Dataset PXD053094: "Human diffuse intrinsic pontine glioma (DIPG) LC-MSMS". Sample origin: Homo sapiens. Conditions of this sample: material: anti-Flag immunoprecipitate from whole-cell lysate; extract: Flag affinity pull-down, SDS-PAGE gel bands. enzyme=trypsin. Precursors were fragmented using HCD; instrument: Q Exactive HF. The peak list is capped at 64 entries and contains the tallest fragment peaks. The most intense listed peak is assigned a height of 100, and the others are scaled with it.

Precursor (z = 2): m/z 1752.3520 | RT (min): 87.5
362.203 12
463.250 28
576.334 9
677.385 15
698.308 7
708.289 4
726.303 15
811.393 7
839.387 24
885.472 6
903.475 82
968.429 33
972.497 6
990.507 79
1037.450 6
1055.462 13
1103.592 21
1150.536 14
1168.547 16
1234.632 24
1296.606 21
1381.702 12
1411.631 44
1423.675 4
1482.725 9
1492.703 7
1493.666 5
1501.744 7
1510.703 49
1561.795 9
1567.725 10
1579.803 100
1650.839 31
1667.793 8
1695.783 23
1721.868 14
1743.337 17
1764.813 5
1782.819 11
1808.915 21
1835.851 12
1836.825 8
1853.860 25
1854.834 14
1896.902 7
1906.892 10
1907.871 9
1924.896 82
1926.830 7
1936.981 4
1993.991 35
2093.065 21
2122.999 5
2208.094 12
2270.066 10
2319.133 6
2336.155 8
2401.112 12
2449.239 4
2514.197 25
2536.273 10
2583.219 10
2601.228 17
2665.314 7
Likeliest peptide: no peptide assigned